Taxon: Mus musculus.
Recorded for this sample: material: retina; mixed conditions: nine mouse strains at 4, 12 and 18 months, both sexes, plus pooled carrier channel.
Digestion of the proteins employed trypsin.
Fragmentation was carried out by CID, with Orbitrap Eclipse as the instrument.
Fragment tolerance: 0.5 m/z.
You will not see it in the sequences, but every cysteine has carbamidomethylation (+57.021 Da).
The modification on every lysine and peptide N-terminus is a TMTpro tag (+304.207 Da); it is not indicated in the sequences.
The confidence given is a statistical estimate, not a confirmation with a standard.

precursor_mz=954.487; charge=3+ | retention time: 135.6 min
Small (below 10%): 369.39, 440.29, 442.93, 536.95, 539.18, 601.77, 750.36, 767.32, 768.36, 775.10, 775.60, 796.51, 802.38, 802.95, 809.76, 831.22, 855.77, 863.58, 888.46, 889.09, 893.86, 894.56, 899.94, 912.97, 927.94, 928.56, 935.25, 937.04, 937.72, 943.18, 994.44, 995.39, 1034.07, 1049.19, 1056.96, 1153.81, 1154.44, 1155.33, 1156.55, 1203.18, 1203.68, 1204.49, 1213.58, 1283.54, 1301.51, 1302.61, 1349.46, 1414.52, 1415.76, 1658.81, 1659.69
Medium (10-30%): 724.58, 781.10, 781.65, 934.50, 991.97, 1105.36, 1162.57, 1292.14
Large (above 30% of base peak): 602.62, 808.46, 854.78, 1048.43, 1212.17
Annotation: 440.29 (y(3)); 539.18 (y(4)); 767.32 (y(6)); 994.44 (y(8)); 1154.44 (y(9)); 1301.51 (y(10)); 1414.52 (y(11)); 1658.81 (y(13)); 369.39 (b(1)^2); 536.95 (b(4)^2); 1203.68 (b(5)); 602.62 (b(5)^2); 724.58 (b(7)^2); 781.10 (b(8)^2); 854.78 (b(9)^2); 934.50 (b(10)^2); 991.97 (b(11)^2); 1048.43 (b(12)^2); 1105.36 (b(13)^2); 1162.57 (b(14)^2); 1292.14 (b(16)^2); 768.36 (y(6) iso1); 1155.33 (y(9) iso1); 1204.49 (b(5) iso1)
Top hit: KFSTMPFLFCNINNVCNF 99%
Monoisotopic mass: 2860.4360 Da
Intensity explained: 54%
Bonds covered: 13 of 17
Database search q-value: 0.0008
Organism: Mus musculus
Order not fixed by the main ion series: F2-T4, P6-F7, N17-F18